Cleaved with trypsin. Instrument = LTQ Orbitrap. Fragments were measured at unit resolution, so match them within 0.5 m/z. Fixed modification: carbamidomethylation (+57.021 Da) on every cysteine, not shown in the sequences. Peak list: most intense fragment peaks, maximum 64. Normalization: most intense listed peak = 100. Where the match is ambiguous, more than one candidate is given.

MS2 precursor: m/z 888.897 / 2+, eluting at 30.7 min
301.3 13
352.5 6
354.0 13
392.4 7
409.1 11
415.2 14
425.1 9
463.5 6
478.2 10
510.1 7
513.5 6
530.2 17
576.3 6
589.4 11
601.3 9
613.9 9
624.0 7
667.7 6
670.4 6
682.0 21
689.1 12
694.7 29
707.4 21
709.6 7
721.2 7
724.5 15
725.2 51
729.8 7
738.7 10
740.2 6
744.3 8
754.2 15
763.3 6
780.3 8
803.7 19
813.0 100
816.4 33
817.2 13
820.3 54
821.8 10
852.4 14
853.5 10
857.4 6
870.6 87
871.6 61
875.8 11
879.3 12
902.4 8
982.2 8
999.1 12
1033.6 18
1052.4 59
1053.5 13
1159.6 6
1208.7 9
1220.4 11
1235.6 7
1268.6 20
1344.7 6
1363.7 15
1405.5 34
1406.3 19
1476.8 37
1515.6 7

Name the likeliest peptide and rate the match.
HYAHTDCPGHADYVK(+6.02)
Estimated probability: 99%

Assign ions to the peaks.
301.3 b2, 354.0 b3-H2O, 415.2 y3, 530.2 y4, 601.3 y5, 707.4 b6-H2O, 725.2 b6, 729.8 y13-H2O(2+), 738.7 y13(2+), 763.3 b13(2+), 813.0 b14(2+), 820.3 y14(2+), 982.2 b8, 1052.4 y9, 1053.5 y9+i, 1268.6 y11, 1344.7 b12-H2O, 1405.5 y12, 1406.3 y12+i, 1476.8 y13

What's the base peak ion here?
It is b14(2+) at m/z 813.0: the first 14 residues (HYAHTDCPGHADYV), charge 2+.

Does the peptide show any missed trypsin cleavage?
Zero.